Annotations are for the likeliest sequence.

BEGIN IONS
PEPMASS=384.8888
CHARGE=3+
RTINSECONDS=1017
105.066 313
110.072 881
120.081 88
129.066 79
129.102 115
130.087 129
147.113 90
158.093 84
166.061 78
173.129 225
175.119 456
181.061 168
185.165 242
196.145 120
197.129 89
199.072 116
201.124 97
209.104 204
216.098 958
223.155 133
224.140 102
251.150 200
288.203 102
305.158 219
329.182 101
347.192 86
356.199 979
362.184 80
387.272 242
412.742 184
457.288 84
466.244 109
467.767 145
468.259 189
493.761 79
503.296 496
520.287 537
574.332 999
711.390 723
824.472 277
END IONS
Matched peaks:
y5: 574.332
y6++: 356.199
int SQ: 216.098
immonium H: 110.072
y6: 711.390
y9++: 520.287
y4: 503.296
y1: 175.119
y7: 824.472
a2: 173.129
int HA: 209.104
int LH: 251.150
y8-NH3++: 468.259
y7++: 412.742
y8-H2O++: 467.767
int LH-CO: 223.155
int SQLH: 466.244
y2: 288.203
b3: 329.182
b2: 201.124
y6-H2O++: 347.192
y1-NH3: 158.093
Top hit: LSQLHASQLR - firm, 99%
PTMs: none
Precursor error: +3.0 ppm
Intensity explained: 77%
Bond coverage: 8 of 9
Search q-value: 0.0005
Protein: Hemoglobin subunit alpha-4 (HBA4, B5XD73)
Position in protein: 85-94
Taxon: Salmo salar
Observed mass: 1151.645 Da
Stretches of unproven order: S7-Q8

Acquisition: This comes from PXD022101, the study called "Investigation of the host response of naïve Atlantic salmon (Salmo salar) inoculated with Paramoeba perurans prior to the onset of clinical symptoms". organism=Salmo salar. Serum diluted in Tris/SDS buffer, reduced with DTT, FASP clean-up, iodoacetamide alkylation, trypsin digestion, C18 StageTip desalting; 60 min C18 nanoLC gradient, Q Exactive data-dependent top-12 HCD, label-free. Sample conditions: material: blood serum. Protease: trypsin. Tandem mass spectra were obtained on Q Exactive by means of HCD fragmentation.